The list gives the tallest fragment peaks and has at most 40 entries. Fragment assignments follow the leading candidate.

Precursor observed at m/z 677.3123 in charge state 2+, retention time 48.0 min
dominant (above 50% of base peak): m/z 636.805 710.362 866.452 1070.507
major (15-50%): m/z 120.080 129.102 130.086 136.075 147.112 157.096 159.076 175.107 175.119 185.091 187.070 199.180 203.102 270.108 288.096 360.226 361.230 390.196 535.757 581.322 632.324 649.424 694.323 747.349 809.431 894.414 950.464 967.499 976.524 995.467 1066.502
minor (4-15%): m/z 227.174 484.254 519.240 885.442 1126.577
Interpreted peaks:
147.112 y1
390.196 y4
519.240 y5
632.324 y6
747.349 y7
894.414 y8
995.467 y9
1066.502 y10
187.070 b2
129.102 y1-H2O
130.086 y1-NH3
270.108 b3-H2O
159.076 a2
120.080 immonium F
Candidate: GETATFDIEADGK
Confidence in the match: firm, 99%
Could also be: none
Elemental formula: C57H88N14O24; Error: +0.3 ppm; Matched intensity: 31%; Cleavages seen: 9 of 12; Organism: Vibrio cholerae; Observed mass: 1352.610 Da

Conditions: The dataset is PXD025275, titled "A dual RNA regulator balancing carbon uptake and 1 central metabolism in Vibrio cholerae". The material is from Vibrio cholerae O1 biovar El Tor str. N16961. Co-immunoprecipitation proteomics to identify proteins binding the small protein VcdP in Vibrio cholerae. Wild-type cells carrying an empty vector control or a SPA-tagged VcdP over-expression plasmid were pulled down with anti-FLAG antibody, in three replicates each. Experimental condition: material: cell lysate immunoprecipitate; genotype: wild type with SPA-tagged vcdP over-expression plasmid; treatment: anti-FLAG pull-down; medium: LB; time: mid-log phase. The enzyme used for digestion was trypsin. Peptides were fragmented with HCD and the spectra were recorded on Q Exactive Plus.